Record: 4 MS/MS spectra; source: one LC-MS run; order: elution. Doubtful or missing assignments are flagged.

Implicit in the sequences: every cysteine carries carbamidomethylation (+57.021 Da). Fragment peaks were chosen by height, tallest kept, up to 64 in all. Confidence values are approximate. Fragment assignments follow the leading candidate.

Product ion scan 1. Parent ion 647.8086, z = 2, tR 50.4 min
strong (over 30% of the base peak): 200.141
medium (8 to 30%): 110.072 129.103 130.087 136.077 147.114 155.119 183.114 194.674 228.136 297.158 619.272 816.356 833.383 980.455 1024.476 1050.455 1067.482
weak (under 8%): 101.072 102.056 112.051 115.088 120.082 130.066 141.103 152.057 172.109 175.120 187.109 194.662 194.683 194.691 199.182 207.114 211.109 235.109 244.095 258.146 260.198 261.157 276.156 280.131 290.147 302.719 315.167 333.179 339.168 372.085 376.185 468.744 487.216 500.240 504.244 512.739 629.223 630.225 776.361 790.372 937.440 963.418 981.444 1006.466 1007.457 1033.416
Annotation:
* 147.11 = y_1 +K
* 261.16 = y_2 +N
* 376.19 = y_3 +D
* 504.24 = y_4 +Q
* 619.27 = y_5 +D
* 776.36 = y_6 +R(+0.98)
* 833.38 = y_7 +G
* 980.46 = y_8 +F
* 1067.48 = y_9 +S
* 228.14 = b_2 +NI
* 315.17 = b_3 +S
* 129.10 = y_1-H2O
* 130.09 = y_1-NH3
* 487.22 = y_4-NH3
* 816.36 = y_7-NH3
* 963.42 = y_8-NH3
* 1050.46 = y_9-NH3
* 211.11 = b_2-NH3
* 297.16 = b_3-H2O
* 200.14 = a_2
* 207.11 = internal SF-CO
* 235.11 = internal SF
* 244.10 = internal DQ
* 101.07 = Q immonium
* 120.08 = F immonium
Likeliest peptide: NISFGR(+0.98)DQDNK (prob. 80%) or NISFGRDQ(+0.98)DNK (prob. 15%)

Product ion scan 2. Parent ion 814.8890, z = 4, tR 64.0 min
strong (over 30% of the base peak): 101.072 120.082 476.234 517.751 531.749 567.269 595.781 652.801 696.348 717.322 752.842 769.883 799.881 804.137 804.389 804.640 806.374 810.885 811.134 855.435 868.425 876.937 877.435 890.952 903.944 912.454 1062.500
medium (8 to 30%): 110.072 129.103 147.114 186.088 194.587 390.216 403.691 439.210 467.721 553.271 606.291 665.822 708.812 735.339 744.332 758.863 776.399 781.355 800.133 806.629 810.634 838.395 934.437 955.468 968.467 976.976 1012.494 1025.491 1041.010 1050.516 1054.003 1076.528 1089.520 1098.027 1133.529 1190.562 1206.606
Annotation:
* 147.11 = y_1 +K
* 390.22 = y_3 +GW
* 606.29 = y_5 +SE
* 776.40 = y_7 +GL
* 1050.52 = y_9 +HH
* 1206.61 = y_11 +GV
* 696.35 = y_13++ +GQ
* 769.88 = y_14++ +F
* 876.94 = y_16++ +GR(+0.98)
* 912.45 = y_17++ +A
* 976.98 = y_18++ +E
* 1098.03 = y_21++ +AGN
* 735.34 = b_7
* 806.37 = b_8 +A
* 403.69 = b_8++
* 439.21 = b_9++ +A
* 934.44 = b_10 +G
* 467.72 = b_10++
* 1062.50 = b_11 +Q
* 531.75 = b_11++
* 1133.53 = b_12 +A
* 567.27 = b_12++
* 1190.56 = b_13 +G
* 595.78 = b_13++
* 652.80 = b_14++ +N
* 717.32 = b_15++ +E
* 752.84 = b_16++ +A
* 781.36 = b_17++ +G
* 129.10 = y_1-H2O
* 868.43 = y_16-NH3++
* 903.94 = y_17-NH3++
* 968.47 = y_18-NH3++
* 1025.49 = y_19-NH3++
* 1054.00 = y_20-NH3++
* 1089.52 = y_21-NH3++
* 708.81 = b_15-NH3++
* 744.33 = b_16-NH3++
* 810.63 = precursor-NH3++++
* 186.09 = internal GQ
* 101.07 = Q immonium
* 110.07 = H immonium
* 120.08 = F immonium
* 810.89 = precursor-NH3++++ isotope
* 811.13 = precursor-NH3++++ 2nd isotope
* 877.44 = y_16++ isotope
Likeliest peptide: FGQGAHHAAGQAGNEAGR(+0.98)FGQGVHHGLSEGWK (prob. 95%)

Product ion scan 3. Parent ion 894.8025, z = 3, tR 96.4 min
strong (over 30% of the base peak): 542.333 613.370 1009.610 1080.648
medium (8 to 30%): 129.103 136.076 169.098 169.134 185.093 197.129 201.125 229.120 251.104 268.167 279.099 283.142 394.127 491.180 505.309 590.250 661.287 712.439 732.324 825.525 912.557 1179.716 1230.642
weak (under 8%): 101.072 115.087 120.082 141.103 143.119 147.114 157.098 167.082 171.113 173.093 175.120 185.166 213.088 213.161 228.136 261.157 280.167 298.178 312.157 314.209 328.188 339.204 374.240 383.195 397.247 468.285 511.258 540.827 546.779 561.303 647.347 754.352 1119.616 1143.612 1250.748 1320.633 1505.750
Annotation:
* 147.11 = y_1 +K
* 261.16 = y_2 +N
* 374.24 = y_3 +L
* 542.33 = y_5 +PA
* 613.37 = y_6 +A
* 712.44 = y_7 +V
* 825.53 = y_8 +L
* 912.56 = y_9 +S
* 1009.61 = y_10 +P
* 505.31 = y_10++
* 1080.65 = y_11 +A
* 540.83 = y_11++
* 1179.72 = y_12 +V
* 1250.75 = y_13 +A
* 279.10 = b_2 +DY
* 394.13 = b_3 +D
* 491.18 = b_4 +P
* 590.25 = b_5 +V
* 661.29 = b_6 +A
* 732.32 = b_7 +A
* 129.10 = y_1-H2O
* 251.10 = a_2
* 141.10 = internal AP-CO
* 143.12 = internal VA-CO
* 157.10 = internal PS-CO
* 167.08 = internal PS-H2O
* 169.10 = internal AP
* 169.13 = internal PV-CO
* 171.11 = internal VA
* 173.09 = internal TA
* 185.09 = internal PS
* 185.17 = internal LV-CO
* 197.13 = internal PV
* 201.13 = internal SL
* 213.09 = internal DP
* 213.16 = internal LV
* 228.14 = internal LN
* 268.17 = internal PVA
* 280.17 = internal PSL-H2O
* 298.18 = internal PSL
* 312.16 = internal DPV
* 339.20 = internal PVAA
* 383.20 = internal DPVA
* 397.25 = internal PSLV
* 468.29 = internal PSLVA
* 101.07 = Q immonium
* 136.08 = Y immonium
Likeliest peptide: DYDPVAAR(+0.98)QGQETAVAPSLVAPALNK (prob. 75%) or DYDPVAARQGQ(+0.98)ETAVAPSLVAPALNK (prob. 10%) or DYDPVAARQ(+0.98)GQETAVAPSLVAPALNK (prob. 10%)

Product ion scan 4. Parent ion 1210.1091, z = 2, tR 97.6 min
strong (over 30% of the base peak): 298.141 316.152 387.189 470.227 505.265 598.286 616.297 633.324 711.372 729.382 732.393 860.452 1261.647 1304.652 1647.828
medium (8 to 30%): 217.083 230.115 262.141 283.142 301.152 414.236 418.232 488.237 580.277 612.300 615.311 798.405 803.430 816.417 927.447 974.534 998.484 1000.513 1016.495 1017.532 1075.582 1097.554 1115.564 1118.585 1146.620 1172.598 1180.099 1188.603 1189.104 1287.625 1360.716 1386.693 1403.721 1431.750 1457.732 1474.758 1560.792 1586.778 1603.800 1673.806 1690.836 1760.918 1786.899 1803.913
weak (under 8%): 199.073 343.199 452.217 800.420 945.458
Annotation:
* 262.14 = y_2 +DK
* 418.23 = y_4 +GV
* 505.27 = y_5 +S
* 633.32 = y_6 +Q
* 732.39 = y_7 +V
* 803.43 = y_8 +A
* 860.45 = y_9 +G
* 1017.53 = y_10 +R(+0.98)
* 1118.59 = y_11 +T
* 1304.65 = y_13 +DA
* 1403.72 = y_14 +V
* 1474.76 = y_15 +A
* 1603.80 = y_16 +E
* 1690.84 = y_17 +S
* 1803.91 = y_18 +L
* 217.08 = b_2 +DT
* 316.15 = b_3 +V
* 387.19 = b_4 +A
* 488.24 = b_5 +T
* 616.30 = b_6 +Q
* 729.38 = b_7 +L
* 816.42 = b_8 +S
* 945.46 = b_9 +E
* 1016.50 = b_10 +A
* 1115.56 = b_11 +V
* 1786.90 = b_18
* 343.20 = y_3-H2O
* 615.31 = y_6-H2O
* 1000.51 = y_10-NH3
* 1172.60 = y_12-NH3
* 1287.63 = y_13-NH3
* 1386.69 = y_14-NH3
* 1457.73 = y_15-NH3
* 1586.78 = y_16-NH3
* 1673.81 = y_17-NH3
* 199.07 = b_2-H2O
* 298.14 = b_3-H2O
* 470.23 = b_5-H2O
* 598.29 = b_6-H2O
* 711.37 = b_7-H2O
* 798.41 = b_8-H2O
* 927.45 = b_9-H2O
* 998.48 = b_10-H2O
* 1097.55 = b_11-H2O
* 230.12 = internal TQ
* 283.14 = internal ATQ-H2O
* 301.15 = internal ATQ
* 414.24 = internal ATQL
Likeliest peptide: DTVATQLSEAVDATR(+0.98)GAVQSGVDK (prob. 99%)

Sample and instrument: The sample was taken from Homo sapiens. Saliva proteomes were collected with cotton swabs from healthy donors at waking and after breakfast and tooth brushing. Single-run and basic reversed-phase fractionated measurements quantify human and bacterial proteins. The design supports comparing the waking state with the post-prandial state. Experimental condition: material: saliva; clinical group: healthy; fraction: 5. Enzyme: trypsin. For these spectra the fragmentation method was HCD.